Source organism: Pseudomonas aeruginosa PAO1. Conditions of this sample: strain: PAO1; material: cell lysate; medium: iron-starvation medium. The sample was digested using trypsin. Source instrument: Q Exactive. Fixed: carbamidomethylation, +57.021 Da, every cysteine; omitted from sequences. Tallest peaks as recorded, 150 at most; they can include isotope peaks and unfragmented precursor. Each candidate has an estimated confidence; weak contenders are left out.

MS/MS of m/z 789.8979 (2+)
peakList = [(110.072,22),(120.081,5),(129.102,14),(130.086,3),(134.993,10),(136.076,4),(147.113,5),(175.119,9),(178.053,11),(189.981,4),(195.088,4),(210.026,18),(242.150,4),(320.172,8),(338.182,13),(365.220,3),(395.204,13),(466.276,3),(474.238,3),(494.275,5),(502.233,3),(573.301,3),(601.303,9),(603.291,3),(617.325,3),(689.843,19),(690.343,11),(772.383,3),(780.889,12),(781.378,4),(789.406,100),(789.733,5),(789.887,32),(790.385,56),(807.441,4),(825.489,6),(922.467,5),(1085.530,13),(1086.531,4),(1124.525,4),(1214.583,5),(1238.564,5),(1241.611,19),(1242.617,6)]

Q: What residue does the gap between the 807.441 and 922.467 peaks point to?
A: The observed gap, 115.026, agrees with the residue mass of aspartate (D), 115.027.

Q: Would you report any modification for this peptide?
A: No, nothing to report.

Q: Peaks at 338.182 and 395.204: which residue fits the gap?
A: Here the gap is 57.022, a match for glycine (G) with its residue mass of 57.021.

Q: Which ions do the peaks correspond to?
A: 110.072 [Imm-H], 120.081 [Imm-F], 129.102 [y1-18], 130.086 [y1-17], 136.076 [Imm-Y], 147.113 [y1], 195.088 [internal-HG], 320.172 [b3-18], 338.182 [b3], 365.220 [y3], 395.204 [b4], 466.276 [a5], 494.275 [b5], 689.843 [y12^2], 690.343 [y12^2 M+1], 780.889 [parent-18^2], 781.378 [parent-17^2], 807.441 [y7], 922.467 [y8], 1085.530 [y9], 1086.531 [y9 M+1], 1214.583 [b11], 1241.611 [y11], 1242.617 [y11 M+1]

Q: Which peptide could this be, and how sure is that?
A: {"SLHGVYDSQNIFAK": 0.99}

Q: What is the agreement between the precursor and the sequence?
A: The theoretical m/z is 789.8992, which gives an error of -1.6 ppm.